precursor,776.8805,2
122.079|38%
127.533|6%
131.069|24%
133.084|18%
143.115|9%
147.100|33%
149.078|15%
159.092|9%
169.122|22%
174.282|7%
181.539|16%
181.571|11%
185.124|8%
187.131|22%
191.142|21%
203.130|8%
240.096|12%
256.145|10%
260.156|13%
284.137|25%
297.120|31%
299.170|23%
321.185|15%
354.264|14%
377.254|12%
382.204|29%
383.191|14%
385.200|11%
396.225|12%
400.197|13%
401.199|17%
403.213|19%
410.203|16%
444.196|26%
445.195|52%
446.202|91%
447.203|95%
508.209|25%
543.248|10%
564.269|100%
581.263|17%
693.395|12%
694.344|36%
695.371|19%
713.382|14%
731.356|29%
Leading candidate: [-17.0265]-QQGLGNLQPWMQGL
Chance of being right: 90%
PTMs: cyclisation to pyroglutamate on the N-terminus; Molecular formula: C69H105N19O20S; Theoretical neutral mass: 1551.7504 Da; Error: -2.5 ppm; Explained intensity: 19%; Cleavages seen: 6 of 13; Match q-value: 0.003; Protein match: PDZK1-interacting protein 1 (PDZK1IP1, Q13113); Species: Homo sapiens; Observed mass: 1551.746 Da
Ions assigned: 694.344 (b7), 297.120 (b3), 731.356 (y6), 382.204 (a4), 299.170 (y3-H2O), 581.263 (b6), 410.203 (b4), 240.096 (b2), 159.092 (imm W)

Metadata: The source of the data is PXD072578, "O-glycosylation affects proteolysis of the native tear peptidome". Species sampled: Homo sapiens. Sample conditions: material: tear fluid; extract: endogenous peptides (10 kDa filtrate). Was there a digestion step? No, the peptides were measured without protease treatment. Mass spectrometer Orbitrap Eclipse, fragmentation HCD.